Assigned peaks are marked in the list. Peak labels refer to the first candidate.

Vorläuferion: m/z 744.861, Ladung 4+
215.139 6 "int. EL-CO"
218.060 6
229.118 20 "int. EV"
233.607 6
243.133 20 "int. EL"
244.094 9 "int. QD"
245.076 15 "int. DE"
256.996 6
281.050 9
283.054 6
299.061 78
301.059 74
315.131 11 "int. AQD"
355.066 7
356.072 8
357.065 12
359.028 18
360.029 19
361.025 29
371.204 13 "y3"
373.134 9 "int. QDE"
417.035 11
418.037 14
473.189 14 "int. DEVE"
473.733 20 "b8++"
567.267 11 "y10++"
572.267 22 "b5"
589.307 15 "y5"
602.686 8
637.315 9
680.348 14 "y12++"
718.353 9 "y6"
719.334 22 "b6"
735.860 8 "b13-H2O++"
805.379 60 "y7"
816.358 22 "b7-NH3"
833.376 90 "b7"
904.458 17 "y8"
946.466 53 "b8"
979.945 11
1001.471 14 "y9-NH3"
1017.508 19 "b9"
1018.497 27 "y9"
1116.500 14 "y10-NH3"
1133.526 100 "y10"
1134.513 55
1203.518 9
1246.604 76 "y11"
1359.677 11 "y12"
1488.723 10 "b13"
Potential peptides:
1. KVDNDFNLAQDEVELIN[Deamidated]NVSEAFHSK, probable
PTMs: deamidation on N17
Theoretical neutral mass: 2975.4149 Da
Source protein: Beta-glucosidase (SAMN05444388_104193, A0A1M5MJ24)
Protein positions: 536-561
Order not fixed by the main ion series: K1-D5, Q10-V13, A22-F23, H24-K26

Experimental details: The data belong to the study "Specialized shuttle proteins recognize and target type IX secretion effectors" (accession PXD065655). The sample is from Flavobacterium johnsoniae. Sample details: strain: CJ1827 (streptomycin-resistant derivative of ATCC 17061); material: cell lysate; medium: Casitone Yeast Extract (CYE); extract: anti-GFP co-immunoprecipitation after DSSO cross-linking. Peptides were generated by digestion with trypsin. Spectrometer: Q Exactive Plus. Fragment peaks have been charge-reduced to 1+ wherever their charge could be determined.